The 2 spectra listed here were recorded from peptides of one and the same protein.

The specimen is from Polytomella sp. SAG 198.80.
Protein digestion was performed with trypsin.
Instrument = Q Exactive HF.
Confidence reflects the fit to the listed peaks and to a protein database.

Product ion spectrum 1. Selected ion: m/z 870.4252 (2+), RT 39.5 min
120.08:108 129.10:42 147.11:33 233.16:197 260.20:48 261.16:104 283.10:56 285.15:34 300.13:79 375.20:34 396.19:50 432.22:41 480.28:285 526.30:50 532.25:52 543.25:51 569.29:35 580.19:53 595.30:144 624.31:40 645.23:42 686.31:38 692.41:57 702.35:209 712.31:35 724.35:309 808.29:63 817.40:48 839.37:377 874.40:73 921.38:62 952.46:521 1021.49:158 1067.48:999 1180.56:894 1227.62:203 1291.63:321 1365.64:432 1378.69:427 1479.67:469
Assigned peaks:
120.08: F immonium
129.10: y1-H2O
147.11: y1
233.16: a2
260.20: y2
261.16: b2
285.15: internal LNG
300.13: internal NGQ
375.20: b3
432.22: b4
480.28: y4
543.25: b5-NH3
595.30: y5
724.35: y6
839.37: y7
952.46: y8
1067.48: y9
1180.56: y10
1365.64: y12
Rank 1: FLNGQLDLDEDGYIK
Chance of being right: 0.99
Also possible: none

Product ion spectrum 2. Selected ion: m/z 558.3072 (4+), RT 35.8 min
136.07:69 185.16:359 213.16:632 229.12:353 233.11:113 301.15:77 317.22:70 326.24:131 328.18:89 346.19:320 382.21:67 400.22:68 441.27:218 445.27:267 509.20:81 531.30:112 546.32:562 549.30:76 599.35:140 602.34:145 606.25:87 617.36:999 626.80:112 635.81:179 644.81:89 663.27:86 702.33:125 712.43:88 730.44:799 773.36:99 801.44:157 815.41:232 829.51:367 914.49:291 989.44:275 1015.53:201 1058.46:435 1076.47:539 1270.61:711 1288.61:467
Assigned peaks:
185.16: a2
213.16: b2
229.12: internal EV
301.15: internal ATGA
317.22: y3
326.24: internal IVI
445.27: y5
546.32: y6
599.35: y7-H2O
617.36: y7
635.81: b12-H2O²⁺
644.81: b12²⁺
712.43: y8-H2O
730.44: y8
815.41: b7
829.51: y9
1015.53: b9
1270.61: b12-H2O
1288.61: b12
Rank 1: VLTDEKEVTADSIVIATGAVAK
Chance of being right: 0.99
Also possible: none

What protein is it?
Thioredoxin reductase (PPAR00522_LOCUS14287, A0A7S0V3V0, Polytomella parva).

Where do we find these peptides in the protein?
VLTDEKEVTADSIVIATGAVAK (102-123), FLNGQLDLDEDGYIK (259-273).

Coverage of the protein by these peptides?
The protein has 322 residues and they cover 37 of them (11%).